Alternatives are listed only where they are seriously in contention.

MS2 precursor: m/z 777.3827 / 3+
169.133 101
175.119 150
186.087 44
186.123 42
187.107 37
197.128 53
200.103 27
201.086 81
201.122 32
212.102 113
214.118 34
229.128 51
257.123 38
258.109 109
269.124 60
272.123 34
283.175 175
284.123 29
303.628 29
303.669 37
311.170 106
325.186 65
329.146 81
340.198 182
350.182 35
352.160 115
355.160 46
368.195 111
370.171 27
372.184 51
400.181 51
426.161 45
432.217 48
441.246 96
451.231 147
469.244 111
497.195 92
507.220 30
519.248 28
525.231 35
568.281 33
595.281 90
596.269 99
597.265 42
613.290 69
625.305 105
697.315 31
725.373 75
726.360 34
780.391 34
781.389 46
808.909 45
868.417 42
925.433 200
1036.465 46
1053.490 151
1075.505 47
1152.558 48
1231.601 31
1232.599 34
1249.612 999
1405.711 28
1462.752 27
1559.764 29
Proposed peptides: {"GAEAANVTGPGGVPVQGSK(cm)YAADR": "75%"}
Measured neutral mass: 2329.126 Da
Peak assignments:
169.133 101 VP-CO internal
175.119 150 y1+
186.087 44 AN internal
186.123 42 NV-CO internal
187.107 37 unknown
197.128 53 VP internal
200.103 27 unknown
201.086 81 AE internal
201.122 32 VT internal
212.102 113 GPG internal
214.118 34 NV internal
229.128 51 unknown
257.123 38 AAN internal
258.109 109 b3+
269.124 60 GPGG internal
272.123 34 AEA internal
283.175 175 unknown
284.123 29 unknown
303.628 29 unknown
303.669 37 unknown
311.170 106 PGGV internal
325.186 65 PVQ internal
329.146 81 b4+
340.198 182 unknown
350.182 35 unknown
352.160 115 unknown
355.160 46 unknown
368.195 111 unknown
370.171 27 unknown
372.184 51 a5+
400.181 51 b5+
426.161 45 unknown
432.217 48 y4+
441.246 96 unknown
451.231 147 unknown
469.244 111 unknown
497.195 92 b6-NH3+
507.220 30 unknown
519.248 28 unknown
525.231 35 unknown
568.281 33 y10-NH3++
595.281 90 y5+
596.269 99 b7-NH3+
597.265 42 unknown
613.290 69 b7+
625.305 105 y11++
697.315 31 b8-NH3+
725.373 75 unknown
726.360 34 unknown
780.391 34 y15++
781.389 46 y6+
808.909 45 y16++
868.417 42 b10+
925.433 200 b11+
1036.465 46 y9-NH3+
1053.490 151 y9+
1075.505 47 unknown
1152.558 48 y10+
1231.601 31 y11-H2O+
1232.599 34 y11-NH3+
1249.612 999 y11+
1405.711 28 b16+
1462.752 27 unknown
1559.764 29 y15+

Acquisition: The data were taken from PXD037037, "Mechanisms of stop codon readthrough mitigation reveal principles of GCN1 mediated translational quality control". Organisms in this study: Caenorhabditis elegans and Homo sapiens. Digestion of the proteins employed trypsin. Setup: Q Exactive HF, HCD.